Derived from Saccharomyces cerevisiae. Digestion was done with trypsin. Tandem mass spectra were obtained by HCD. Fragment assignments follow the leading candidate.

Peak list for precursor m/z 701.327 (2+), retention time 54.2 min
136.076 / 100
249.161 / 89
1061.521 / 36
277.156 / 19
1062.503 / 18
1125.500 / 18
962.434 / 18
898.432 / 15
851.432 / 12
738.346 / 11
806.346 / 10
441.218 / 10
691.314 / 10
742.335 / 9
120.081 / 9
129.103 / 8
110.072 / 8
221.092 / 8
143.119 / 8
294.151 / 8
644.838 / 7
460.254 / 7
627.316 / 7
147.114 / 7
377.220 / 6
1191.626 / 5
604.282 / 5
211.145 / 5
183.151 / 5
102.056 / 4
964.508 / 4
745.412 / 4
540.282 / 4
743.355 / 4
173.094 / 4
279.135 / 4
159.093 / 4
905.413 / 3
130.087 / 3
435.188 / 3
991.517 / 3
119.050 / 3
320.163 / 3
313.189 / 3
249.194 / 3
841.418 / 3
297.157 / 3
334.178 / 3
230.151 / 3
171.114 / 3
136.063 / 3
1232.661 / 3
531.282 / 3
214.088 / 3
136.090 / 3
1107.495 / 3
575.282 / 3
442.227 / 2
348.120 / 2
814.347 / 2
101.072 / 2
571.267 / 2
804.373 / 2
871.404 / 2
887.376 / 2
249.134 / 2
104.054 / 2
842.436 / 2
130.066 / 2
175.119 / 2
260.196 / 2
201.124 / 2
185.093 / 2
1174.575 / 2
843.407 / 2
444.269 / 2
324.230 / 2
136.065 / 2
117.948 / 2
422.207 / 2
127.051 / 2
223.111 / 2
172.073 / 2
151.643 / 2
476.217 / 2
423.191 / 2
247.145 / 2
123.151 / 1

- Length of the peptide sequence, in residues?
  11 amino acid residues.

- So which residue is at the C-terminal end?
  Lysine (K).

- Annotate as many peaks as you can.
  104.05 -> Imm-M; 120.08 -> Imm-F; 129.10 -> y1-H2O; 130.09 -> y1-NH3; 136.08 -> Imm-Y; 147.11 -> y1; 221.09 -> internal YG; 230.15 -> y2-CH4SO; 249.16 -> a2; 277.16 -> b2; 294.15 -> y2; 320.16 -> internal YGV; 334.18 -> internal IYG; 377.22 -> y3-CH4SO; 422.21 -> b3-H2O; 435.19 -> internal YGVD; 441.22 -> y3; 540.28 -> y4-CH4SO; 604.28 -> y4; 627.32 -> y5-CH4SO; 691.31 -> y5; 806.35 -> y6; 841.42 -> y7-CH4SO; 898.43 -> y8-CH4SO; 905.41 -> y7; 962.43 -> y8; 1107.50 -> y9-H2O; 1125.50 -> y9

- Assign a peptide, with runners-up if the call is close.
  YIYGVDSYFM[+15.9949]K (confidence 0.99)
Likely also present: GLGNPLLYDGVER/2 at m/z 701.87, with 171.11 -> b2; 175.12 -> y1; 460.25 -> y4; 575.28 -> y5; 738.35 -> y6; 851.43 -> y7